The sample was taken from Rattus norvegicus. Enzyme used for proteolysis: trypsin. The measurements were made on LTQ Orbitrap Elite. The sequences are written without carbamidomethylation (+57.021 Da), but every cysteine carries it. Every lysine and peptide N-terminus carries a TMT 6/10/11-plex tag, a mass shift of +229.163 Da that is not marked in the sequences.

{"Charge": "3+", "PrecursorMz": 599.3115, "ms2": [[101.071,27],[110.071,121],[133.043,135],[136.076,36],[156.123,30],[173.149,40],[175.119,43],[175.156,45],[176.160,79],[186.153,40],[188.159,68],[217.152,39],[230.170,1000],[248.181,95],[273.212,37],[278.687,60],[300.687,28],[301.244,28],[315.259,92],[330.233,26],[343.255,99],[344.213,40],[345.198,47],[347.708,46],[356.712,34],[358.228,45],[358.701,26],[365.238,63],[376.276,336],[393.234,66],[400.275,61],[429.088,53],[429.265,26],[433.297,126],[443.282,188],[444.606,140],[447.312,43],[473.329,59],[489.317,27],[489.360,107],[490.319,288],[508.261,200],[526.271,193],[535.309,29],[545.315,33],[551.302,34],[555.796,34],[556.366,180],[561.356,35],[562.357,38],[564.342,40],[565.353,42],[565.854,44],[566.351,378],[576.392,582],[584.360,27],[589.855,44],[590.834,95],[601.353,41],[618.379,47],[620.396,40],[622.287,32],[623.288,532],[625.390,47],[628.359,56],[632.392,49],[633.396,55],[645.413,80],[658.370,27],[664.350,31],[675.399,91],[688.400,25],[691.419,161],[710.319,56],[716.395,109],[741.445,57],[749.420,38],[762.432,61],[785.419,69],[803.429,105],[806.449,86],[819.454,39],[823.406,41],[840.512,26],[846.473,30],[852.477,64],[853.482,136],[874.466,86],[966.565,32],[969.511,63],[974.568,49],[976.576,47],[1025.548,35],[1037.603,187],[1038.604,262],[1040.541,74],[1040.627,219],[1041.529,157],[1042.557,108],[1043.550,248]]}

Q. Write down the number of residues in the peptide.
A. The peptide is 13 residues long.

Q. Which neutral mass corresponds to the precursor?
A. Neutral mass = 3 × (m/z − 1.00728) = 1794.913 Da.

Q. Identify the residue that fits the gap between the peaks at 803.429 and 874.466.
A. The spacing of 71.037 matches alanine (A), whose residue mass is 71.037.

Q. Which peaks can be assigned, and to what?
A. 101.071 [immonium Q]; 133.043 [immonium C(cam)]; 217.152 [y2^2]; 230.170 [cleaved tag]; 344.213 [b1]; 376.276 [y1]; 433.297 [y2]; 443.282 [b2]; 490.319 [y3]; 556.366 [b3]; 601.353 [y4-17]; 618.379 [y4]; 658.370 [y5-17]; 675.399 [y5]; 688.400 [a4]; 716.395 [b4]; 762.432 [y6]; 785.419 [b5-18]; 803.429 [b5]; 846.473 [a6]; 874.466 [b6]

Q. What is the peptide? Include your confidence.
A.
  NVLCSACSGQGGK (0.99)